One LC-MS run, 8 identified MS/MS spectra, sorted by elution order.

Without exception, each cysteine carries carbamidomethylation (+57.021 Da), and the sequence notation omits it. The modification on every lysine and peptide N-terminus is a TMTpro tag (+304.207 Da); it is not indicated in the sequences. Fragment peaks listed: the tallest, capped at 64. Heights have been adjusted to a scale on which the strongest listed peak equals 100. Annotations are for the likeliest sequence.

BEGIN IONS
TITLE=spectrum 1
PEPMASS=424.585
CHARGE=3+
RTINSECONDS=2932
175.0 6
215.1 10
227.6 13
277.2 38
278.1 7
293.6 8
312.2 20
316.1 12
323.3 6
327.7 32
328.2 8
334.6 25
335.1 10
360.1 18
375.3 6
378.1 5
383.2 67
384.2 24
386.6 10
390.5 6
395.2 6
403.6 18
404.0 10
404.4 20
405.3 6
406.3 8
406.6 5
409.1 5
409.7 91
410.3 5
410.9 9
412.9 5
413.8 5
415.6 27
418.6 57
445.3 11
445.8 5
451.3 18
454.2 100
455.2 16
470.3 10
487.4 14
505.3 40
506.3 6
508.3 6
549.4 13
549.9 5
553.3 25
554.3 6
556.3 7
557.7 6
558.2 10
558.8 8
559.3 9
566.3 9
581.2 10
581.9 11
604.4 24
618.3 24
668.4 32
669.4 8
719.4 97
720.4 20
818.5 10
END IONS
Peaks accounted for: 175.0 = y1, 312.2 = y2, 383.2 = y3, 454.2 = y4, 227.6 = y4++, 553.3 = y5, 277.2 = y5++, 668.4 = y6, 334.6 = y6++, 404.4 = b1, 505.3 = b2, 604.4 = b3, 719.4 = b4, 360.1 = b4++, 818.5 = b5, 409.7 = b5++, 445.3 = b6++, 549.4 = b8++, 487.4 = b2-H2O, 418.6 = parent-H2O+++, 405.3 = b1 M+1, 455.2 = y4 M+1, 506.3 = b2 M+1, 554.3 = y5 M+1, 669.4 = y6 M+1, 720.4 = b4 M+1
Assignment: VTVDVAAHR
Confidence in the match: very high
Chemical formula: C49[13C]7H95N15[15N]2O16; Intensity explained: 67%; Neutral mass: 1270.733 Da

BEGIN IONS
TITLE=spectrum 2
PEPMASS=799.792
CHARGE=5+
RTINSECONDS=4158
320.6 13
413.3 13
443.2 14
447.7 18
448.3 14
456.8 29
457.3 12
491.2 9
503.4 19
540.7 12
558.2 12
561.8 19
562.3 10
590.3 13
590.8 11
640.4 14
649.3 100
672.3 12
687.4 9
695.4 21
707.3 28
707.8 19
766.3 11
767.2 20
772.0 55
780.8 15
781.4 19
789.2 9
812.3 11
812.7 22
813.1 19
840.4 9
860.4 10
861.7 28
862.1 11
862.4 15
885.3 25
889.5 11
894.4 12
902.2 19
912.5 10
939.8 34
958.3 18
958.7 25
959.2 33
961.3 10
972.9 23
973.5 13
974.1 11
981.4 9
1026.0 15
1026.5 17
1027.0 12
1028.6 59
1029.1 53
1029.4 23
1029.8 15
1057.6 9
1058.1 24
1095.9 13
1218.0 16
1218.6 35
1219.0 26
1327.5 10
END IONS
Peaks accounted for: 443.2 = y4, 558.2 = y5, 695.4 = y6, 766.3 = y7, 894.4 = y9, 981.4 = y10, 649.3 = y19+++, 1218.0 = y23++, 812.7 = y23+++, 861.7 = y24+++, 1327.5 = y25++, 885.3 = y25+++, 939.8 = y26+++, 958.7 = y27+++, 1028.6 = y29+++, 503.4 = b2, 640.4 = b3, 413.3 = b5++, 912.5 = b6, 456.8 = b6++, 561.8 = b8++, 707.3 = b11++, 1026.0 = b16++, 972.9 = y19++ or b24+++
Assignment: VVHANSPIGYAFPYDDVRPDGQPDVSGAAHDGNPR
Confidence in the match: very high
Chemical formula: C169[13C]7H261N49[15N]2O56; Intensity explained: 45%; Neutral mass: 3993.924 Da

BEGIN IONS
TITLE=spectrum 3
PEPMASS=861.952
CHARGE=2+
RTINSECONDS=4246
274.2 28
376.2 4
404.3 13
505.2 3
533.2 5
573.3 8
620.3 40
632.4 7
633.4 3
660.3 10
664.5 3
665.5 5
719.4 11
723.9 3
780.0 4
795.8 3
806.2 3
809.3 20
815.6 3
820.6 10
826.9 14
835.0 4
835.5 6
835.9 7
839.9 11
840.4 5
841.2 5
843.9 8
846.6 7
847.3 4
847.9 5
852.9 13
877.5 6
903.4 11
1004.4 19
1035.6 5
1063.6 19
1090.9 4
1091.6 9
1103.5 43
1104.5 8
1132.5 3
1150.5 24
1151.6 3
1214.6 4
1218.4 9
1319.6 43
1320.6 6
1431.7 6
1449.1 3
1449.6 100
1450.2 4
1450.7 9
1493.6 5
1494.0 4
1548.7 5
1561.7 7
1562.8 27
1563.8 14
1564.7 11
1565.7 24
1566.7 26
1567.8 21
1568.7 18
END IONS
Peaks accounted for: 274.2 = y2, 573.3 = y5, 660.3 = y6, 903.4 = y8, 1004.4 = y9, 1103.5 = y10, 1218.4 = y11, 1319.6 = y12, 404.3 = b1, 505.2 = b2, 620.3 = b3, 719.4 = b4, 820.6 = b5, 877.5 = b6, 1063.6 = b7, 1150.5 = b8, 1449.6 = b11, 1548.7 = b12, 1132.5 = b8-H2O, 1431.7 = b11-H2O, 376.2 = a1, 1035.6 = a7, 852.9 = parent-H2O++, 1104.5 = y10 M+1, 1151.6 = b8 M+1, 1320.6 = y12 M+1
Assignment: VTDVTGWSPSDVR
Confidence in the match: very high
Chemical formula: C69[13C]7H120N18[15N]2O25; Intensity explained: 58%; Neutral mass: 1721.889 Da

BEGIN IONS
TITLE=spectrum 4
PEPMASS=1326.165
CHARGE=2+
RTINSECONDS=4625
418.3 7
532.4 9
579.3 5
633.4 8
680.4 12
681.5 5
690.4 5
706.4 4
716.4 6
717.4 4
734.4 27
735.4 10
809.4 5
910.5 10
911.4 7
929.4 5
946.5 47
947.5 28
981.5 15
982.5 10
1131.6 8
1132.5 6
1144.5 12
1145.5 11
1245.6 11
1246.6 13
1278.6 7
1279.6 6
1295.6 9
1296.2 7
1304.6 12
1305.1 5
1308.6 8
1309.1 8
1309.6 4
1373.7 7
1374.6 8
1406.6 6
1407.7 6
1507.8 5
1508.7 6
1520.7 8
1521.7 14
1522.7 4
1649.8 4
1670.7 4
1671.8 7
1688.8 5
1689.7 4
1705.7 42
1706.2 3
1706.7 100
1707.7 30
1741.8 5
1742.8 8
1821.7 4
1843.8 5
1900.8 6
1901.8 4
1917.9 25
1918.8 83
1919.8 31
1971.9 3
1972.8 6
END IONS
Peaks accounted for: 579.3 = y5, 680.4 = y6, 809.4 = y7, 910.5 = y8, 981.5 = y9, 1144.5 = y10, 1245.6 = y11, 1373.7 = y12, 1520.7 = y13, 1705.7 = y15, 1917.9 = y17, 418.3 = b1, 532.4 = b2, 633.4 = b3, 734.4 = b4, 946.5 = b6, 1131.6 = b8, 1278.6 = b9, 1406.6 = b10, 1507.8 = b11, 1670.7 = b12, 1741.8 = b13, 1971.9 = b15, 1688.8 = y15-NH3, 1900.8 = y17-NH3, 716.4 = b4-H2O, 929.4 = b6-NH3, 706.4 = a4, 681.5 = y6 M+1, 735.4 = b4 M+1, 911.4 = y8 M+1, 947.5 = b6 M+1, 982.5 = y9 M+1, 1132.5 = b8 M+1, 1279.6 = b9 M+1, 1407.7 = b10 M+1, 1689.7 = y15-NH3 M+1, 1901.8 = y17-NH3 M+1
Assignment: LNTTPDGQFQTYATETGAYIR
Confidence in the match: very high
Chemical formula: C111[13C]7H180N28[15N]2O39; Intensity explained: 50%; Neutral mass: 2650.315 Da

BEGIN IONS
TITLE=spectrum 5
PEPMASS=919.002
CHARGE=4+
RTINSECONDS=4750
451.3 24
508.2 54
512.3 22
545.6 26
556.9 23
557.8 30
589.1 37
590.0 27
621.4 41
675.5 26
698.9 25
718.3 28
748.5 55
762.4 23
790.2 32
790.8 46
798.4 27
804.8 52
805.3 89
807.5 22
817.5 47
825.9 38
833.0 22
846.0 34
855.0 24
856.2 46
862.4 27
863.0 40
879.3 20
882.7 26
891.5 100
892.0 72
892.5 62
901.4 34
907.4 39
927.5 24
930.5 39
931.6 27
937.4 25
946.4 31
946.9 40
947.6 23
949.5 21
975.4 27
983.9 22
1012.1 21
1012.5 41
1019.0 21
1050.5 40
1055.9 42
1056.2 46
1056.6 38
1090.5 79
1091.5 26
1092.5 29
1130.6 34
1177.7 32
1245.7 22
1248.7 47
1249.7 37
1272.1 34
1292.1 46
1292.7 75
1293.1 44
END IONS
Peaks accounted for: 451.3 = y1, 508.2 = y2, 621.4 = y3, 807.5 = y5, 1090.5 = y8, 1177.7 = y9, 891.5 = y12++, 983.9 = y14++, 1012.5 = y15++, 698.9 = y16+++, 1272.1 = y20++, 718.3 = b4, 817.5 = b5, 930.5 = b6, 1130.6 = b8, 1245.7 = b9, 946.9 = b16++, 1248.7 = b19++, 1292.7 = b20++, 931.6 = b6 M+1, 1091.5 = y8 M+1
Assignment: VENAVITVDYNGAGLAGDKSPDAGELGK
Confidence in the match: very high
Chemical formula: C142[13C]21H265N35[15N]6O53; Intensity explained: 36%; Neutral mass: 3671.979 Da

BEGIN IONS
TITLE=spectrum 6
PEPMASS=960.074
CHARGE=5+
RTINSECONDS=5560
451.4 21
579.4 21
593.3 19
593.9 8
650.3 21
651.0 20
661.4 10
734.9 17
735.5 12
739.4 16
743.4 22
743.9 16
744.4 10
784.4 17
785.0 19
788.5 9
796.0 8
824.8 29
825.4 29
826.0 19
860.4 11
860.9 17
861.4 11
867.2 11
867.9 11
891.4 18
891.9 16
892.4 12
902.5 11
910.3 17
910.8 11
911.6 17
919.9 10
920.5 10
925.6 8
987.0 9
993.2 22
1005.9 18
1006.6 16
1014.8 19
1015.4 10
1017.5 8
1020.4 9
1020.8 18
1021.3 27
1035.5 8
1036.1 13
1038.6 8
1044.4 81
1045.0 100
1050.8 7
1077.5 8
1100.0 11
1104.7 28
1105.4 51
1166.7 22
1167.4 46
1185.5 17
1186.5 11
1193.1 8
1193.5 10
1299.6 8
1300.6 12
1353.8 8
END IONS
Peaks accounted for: 451.4 = y1, 579.4 = y2, 739.4 = y3, 902.5 = y4, 1017.5 = y5, 1185.5 = y7, 593.3 = y7++, 1299.6 = y8, 743.4 = y9++, 1077.5 = y23+++, 788.5 = b5, 1193.1 = b18++, 1186.5 = y7 M+1
Assignment: APDSLSSTEEFVDVGGGKDVEFTTAYWNPADYCQK
Confidence in the match: very high
Chemical formula: C195[13C]21H322N44[15N]6O70S; Intensity explained: 16%; Neutral mass: 4795.334 Da

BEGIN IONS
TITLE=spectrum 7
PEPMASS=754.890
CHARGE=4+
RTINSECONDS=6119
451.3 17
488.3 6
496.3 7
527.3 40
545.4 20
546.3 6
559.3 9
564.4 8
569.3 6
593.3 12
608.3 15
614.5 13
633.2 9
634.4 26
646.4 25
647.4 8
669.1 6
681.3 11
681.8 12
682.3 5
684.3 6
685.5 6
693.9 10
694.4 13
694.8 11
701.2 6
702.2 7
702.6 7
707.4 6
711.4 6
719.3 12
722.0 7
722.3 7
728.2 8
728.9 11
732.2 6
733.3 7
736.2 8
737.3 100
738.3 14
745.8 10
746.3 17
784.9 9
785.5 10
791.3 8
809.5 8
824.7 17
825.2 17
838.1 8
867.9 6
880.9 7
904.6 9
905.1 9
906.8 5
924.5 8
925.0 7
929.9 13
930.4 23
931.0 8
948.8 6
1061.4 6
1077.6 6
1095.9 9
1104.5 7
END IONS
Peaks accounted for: 488.3 = y4, 545.4 = y5, 646.4 = y6, 809.5 = y7, 681.3 = y18+++, 930.4 = b15++, 1104.5 = b18++, 527.3 = y5-H2O, 546.3 = y5 M+1, 647.4 = y6 M+1
Assignment: AFPGEIGDLHFPSSVFDSYTGSLLR
Confidence in the match: high
Chemical formula: C133[13C]7H207N31[15N]2O41; Intensity explained: 21%; Neutral mass: 3015.531 Da

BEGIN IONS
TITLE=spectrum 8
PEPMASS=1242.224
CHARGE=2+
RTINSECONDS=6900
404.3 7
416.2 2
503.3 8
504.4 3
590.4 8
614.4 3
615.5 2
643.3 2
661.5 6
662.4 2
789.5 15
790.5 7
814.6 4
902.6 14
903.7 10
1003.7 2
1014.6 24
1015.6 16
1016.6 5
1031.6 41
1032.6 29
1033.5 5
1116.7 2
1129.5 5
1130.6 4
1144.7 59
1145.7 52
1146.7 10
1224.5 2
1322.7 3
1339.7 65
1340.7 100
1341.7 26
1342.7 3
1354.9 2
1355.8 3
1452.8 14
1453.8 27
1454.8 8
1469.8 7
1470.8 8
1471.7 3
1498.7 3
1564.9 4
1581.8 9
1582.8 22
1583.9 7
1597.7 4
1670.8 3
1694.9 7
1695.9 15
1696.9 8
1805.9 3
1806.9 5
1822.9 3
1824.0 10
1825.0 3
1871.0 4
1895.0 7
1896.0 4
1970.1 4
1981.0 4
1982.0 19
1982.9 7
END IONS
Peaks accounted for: 416.2 = y4, 614.4 = y6, 814.6 = y8, 1129.5 = y11, 1339.7 = y13, 1452.8 = y14, 1581.8 = y15, 1694.9 = y16, 1822.9 = y17, 1981.0 = y19, 404.3 = b1, 503.3 = b2, 590.4 = b3, 661.5 = b4, 789.5 = b5, 902.6 = b6, 1031.6 = b7, 1144.7 = b8, 1354.9 = b10, 1469.8 = b11, 1322.7 = y13-NH3, 1564.9 = y15-NH3, 1805.9 = y17-NH3, 643.3 = b4-H2O, 1003.7 = a7, 1116.7 = a8, 1014.6 = y10 or b7-NH3, 504.4 = b2 M+1, 662.4 = b4 M+1, 790.5 = b5 M+1, 1032.6 = b7 M+1, 1130.6 = y11 M+1, 1145.7 = b8 M+1
Assignment: VVSAQLEIPLDTVAEVVGALR
Confidence in the match: very high
Chemical formula: C105[13C]7H192N26[15N]2O34; Intensity explained: 54%; Neutral mass: 2482.433 Da

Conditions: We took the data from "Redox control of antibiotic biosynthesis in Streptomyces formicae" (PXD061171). The material is from Streptomyces formicae. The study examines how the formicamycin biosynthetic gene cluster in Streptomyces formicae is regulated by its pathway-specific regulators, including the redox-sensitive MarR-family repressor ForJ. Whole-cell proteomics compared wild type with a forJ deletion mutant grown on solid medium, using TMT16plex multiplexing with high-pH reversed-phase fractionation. Sample conditions: material: whole-cell biomass; medium: SFM agar; time: 5 days growth. Protease: trypsin. Measured on Orbitrap Eclipse (CID). Expect fragment mass errors of up to 0.5 m/z.